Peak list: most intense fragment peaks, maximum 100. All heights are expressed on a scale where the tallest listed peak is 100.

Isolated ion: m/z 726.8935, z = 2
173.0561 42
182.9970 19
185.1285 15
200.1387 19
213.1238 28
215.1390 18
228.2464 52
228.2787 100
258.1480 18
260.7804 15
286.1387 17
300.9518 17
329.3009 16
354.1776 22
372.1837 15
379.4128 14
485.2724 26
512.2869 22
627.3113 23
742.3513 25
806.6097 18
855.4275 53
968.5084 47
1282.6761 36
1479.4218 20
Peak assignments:
* 512.2869 = y4
* 627.3113 = y5 +D
* 742.3513 = y6 +D
* 855.4275 = y7 +L
* 968.5084 = y8 +L
* 1282.6761 = y11 +SNL
* 258.1480 = b2 +(+57.02)-LS
* 372.1837 = b3 +N
* 485.2724 = b4 +L
* 200.1387 = y2-18
* 354.1776 = b3-18
Possible peptides:
1) (+57.02)-LSNLLLDDFFAK [80%]
Measured neutral mass: 1451.772 Da

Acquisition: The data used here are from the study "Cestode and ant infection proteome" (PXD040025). The material is from Temnothorax nylanderi. Protein digestion was performed with trypsin. Precursors were fragmented using HCD; instrument: Q Exactive HF.